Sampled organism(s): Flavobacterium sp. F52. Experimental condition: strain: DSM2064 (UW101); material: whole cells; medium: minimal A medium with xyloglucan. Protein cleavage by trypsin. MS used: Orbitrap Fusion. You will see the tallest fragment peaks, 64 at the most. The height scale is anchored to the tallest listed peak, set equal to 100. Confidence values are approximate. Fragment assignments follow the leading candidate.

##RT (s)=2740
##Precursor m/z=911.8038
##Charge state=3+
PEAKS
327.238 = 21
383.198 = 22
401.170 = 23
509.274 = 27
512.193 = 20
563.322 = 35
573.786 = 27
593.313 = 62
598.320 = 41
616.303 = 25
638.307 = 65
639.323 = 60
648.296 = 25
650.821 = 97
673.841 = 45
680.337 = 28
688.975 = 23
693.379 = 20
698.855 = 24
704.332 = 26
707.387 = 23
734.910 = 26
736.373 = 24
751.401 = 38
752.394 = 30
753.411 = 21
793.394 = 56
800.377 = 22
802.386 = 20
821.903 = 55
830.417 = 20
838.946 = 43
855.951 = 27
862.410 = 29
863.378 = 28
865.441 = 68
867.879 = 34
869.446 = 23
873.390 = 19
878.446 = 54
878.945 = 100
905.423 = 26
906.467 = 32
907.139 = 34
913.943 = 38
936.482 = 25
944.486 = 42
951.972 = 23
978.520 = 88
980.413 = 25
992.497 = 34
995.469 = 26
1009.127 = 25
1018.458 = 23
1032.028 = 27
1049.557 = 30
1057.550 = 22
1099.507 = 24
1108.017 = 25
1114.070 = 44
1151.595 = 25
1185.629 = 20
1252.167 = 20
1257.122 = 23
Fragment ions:
509.274	y4
638.307	y5
751.401	y6
865.441	y7
978.520	y8
616.303	b5
944.486	b9
1057.550	b10
1185.629	b11
593.313	b11 2+
650.821	b12 2+
793.394	b15 2+
821.903	b16 2+
878.446	b17 2+
830.417	y15-NH3 2+
1151.595	y22-H2O 2+
698.855	b13-NH3 2+
869.446	b17-H2O 2+
878.945	b17 2+ M+1
Rank 1: KVWSN(deam)SGAIIQDLGDGILNLEFQSK
Reliability: 90%
Alternatives: none found
PTMs: deamidation on N5 | Chemical formula: C122H193N31O40 | Calculated mass: 2732.4021 Da | Precursor error: -4.6 ppm | Intensity explained: 42% | Observed mass: 2732.390 Da | Order not shown by the fragments: K1-N5, S6-I9, L13-D15, F22-K25